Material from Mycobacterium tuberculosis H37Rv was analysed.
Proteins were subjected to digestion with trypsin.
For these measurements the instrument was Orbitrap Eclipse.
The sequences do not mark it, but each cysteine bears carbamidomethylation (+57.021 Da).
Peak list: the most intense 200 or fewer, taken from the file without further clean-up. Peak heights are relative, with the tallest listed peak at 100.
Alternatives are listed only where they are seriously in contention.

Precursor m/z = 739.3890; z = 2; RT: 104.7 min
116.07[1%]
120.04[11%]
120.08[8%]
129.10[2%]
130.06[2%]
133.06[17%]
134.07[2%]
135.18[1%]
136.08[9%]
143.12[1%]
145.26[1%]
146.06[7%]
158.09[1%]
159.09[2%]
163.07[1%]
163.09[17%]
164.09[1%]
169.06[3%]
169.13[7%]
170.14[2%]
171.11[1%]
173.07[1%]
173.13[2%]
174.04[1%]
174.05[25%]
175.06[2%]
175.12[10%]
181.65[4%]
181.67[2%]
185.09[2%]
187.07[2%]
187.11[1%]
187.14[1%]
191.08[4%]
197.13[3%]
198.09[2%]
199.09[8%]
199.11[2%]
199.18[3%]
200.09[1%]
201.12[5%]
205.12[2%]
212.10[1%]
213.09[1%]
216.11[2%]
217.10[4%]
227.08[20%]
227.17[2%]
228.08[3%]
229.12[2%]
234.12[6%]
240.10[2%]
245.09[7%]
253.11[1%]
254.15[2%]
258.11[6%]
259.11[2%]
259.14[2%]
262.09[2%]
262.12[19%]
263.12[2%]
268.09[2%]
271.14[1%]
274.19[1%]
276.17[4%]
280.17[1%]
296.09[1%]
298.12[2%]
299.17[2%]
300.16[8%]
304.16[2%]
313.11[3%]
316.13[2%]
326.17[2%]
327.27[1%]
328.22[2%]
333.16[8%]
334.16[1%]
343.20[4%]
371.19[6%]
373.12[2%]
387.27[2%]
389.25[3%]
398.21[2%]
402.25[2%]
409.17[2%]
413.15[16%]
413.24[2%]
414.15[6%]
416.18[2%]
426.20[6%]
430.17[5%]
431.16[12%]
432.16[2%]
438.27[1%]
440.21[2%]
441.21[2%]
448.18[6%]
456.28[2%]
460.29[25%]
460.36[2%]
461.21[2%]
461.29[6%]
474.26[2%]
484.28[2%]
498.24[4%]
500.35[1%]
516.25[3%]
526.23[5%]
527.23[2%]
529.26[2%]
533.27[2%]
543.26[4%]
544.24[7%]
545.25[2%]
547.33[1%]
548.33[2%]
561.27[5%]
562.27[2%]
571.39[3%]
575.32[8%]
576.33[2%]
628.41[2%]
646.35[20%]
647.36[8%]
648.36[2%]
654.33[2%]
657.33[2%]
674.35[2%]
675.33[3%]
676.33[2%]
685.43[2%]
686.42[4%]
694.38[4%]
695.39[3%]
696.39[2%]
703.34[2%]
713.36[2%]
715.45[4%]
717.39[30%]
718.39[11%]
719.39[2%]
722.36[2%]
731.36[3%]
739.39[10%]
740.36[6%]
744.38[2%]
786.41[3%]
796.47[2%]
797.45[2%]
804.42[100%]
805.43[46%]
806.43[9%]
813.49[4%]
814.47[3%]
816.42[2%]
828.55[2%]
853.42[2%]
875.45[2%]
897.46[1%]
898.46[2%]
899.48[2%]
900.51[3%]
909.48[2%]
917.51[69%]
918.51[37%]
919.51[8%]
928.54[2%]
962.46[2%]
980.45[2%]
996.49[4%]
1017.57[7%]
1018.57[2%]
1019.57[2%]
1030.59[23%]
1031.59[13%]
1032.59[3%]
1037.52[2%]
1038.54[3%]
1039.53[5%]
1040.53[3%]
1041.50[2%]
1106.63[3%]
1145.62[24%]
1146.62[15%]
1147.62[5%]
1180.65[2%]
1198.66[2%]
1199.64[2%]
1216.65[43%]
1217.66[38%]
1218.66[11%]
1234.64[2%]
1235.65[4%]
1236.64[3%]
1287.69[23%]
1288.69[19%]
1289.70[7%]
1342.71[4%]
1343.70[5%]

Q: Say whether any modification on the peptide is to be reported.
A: Yes. On the peptide: oxidation to kynurenine on W1.

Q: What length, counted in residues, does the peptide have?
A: Length: 14 residues.

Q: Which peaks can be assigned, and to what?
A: 175.12 = y1; 276.17 = y2; 389.25 = y3; 460.29 = y4; 575.32 = y5; 646.35 = y6; 717.39 = y7; 804.42 = y8; 917.51 = y9; 1030.59 = y10; 1145.62 = y11; 1216.65 = y12; 1287.69 = y13; 262.12 = b2; 333.16 = b3; 448.18 = b4; 561.27 = b5; 674.35 = b6; 158.09 = y1-17; 259.14 = y2-17; 786.41 = y8-18; 1199.64 = y12-17; 430.17 = b4-18; 543.26 = b5-18; 163.09 = a1; 234.12 = a2; 533.27 = a5; 173.13 = internal LS-28; 187.07 = internal AD; 199.18 = internal LL-28; 201.12 = internal LS; 227.17 = internal LL; 229.12 = internal DL; 258.11 = internal AAD; 300.16 = internal ADL; 343.20 = internal LSAA; 371.19 = internal AADL; 413.24 = internal ADLL; 159.09 = immonium W; 164.09 = a1 M+1; 259.11 = internal AAD M+1; 263.12 = b2 M+1; 334.16 = b3 M+1; 461.29 = y4 M+1; 562.27 = b5 M+1; 647.36 = y6 M+1; 648.36 = y6 M+2; 718.39 = y7 M+1; 719.39 = y7 M+2; 805.43 = y8 M+1; 806.43 = y8 M+2; 918.51 = y9 M+1; 919.51 = y9 M+2; 1031.59 = y10 M+1; 1032.59 = y10 M+2; 1146.62 = y11 M+1; 1147.62 = y11 M+2; 1217.66 = y12 M+1; 1218.66 = y12 M+2; 1288.69 = y13 M+1; 1289.70 = y13 M+2

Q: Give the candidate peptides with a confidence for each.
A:
- W[Trp->Kynurenin]AADLLSAADALTR [90%]

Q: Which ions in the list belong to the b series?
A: b2, b3, b4, b5 and b6.

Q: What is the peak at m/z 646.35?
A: Peak at m/z 646.35, assigned y6: the last 6 residues (ADALTR), charge 1+.

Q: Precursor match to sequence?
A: The computed m/z is 739.3859; the error is therefore +4.2 ppm.